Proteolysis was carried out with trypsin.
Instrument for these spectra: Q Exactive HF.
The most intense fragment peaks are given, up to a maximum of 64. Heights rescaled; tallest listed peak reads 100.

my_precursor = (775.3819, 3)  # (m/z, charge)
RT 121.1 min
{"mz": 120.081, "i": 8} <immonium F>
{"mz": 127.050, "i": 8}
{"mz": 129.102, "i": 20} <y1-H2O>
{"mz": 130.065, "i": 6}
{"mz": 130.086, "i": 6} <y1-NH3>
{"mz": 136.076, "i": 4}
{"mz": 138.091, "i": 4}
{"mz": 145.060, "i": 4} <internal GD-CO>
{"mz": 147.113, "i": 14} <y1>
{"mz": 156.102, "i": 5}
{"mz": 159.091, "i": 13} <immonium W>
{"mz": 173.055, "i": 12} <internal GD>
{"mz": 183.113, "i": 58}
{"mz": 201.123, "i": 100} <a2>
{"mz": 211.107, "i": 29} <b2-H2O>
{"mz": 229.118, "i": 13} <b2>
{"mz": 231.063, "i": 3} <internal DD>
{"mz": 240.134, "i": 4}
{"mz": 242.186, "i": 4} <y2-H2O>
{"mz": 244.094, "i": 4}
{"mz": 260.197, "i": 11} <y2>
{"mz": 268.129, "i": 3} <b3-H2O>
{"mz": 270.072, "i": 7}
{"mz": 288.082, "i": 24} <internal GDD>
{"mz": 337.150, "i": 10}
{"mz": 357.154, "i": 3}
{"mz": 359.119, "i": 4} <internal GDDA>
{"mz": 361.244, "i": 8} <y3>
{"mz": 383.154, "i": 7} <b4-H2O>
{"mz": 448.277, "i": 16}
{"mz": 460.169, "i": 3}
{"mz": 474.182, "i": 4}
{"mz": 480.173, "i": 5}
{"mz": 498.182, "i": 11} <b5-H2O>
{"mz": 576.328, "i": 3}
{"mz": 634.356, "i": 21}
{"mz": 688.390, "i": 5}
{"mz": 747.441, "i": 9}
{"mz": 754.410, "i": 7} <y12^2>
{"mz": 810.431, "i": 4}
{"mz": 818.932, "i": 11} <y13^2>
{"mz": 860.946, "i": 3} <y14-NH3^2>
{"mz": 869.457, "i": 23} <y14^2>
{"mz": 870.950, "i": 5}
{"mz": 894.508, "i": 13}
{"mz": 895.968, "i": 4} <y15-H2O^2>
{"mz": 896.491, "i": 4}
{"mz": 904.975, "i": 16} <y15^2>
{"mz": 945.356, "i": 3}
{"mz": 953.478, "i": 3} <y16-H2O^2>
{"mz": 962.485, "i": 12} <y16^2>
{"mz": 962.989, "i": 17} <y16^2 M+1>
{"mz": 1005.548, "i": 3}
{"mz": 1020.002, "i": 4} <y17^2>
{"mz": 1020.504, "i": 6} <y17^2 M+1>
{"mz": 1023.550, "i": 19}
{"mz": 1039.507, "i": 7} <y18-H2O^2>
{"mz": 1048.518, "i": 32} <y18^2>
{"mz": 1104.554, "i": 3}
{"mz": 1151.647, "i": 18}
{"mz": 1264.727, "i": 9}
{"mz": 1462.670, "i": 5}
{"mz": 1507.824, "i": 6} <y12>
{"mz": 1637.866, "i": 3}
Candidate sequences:
- EVGDDATEEQLKEFIW(ox)GTLK (prob. 65%)
Neutral mass: 2323.124 Da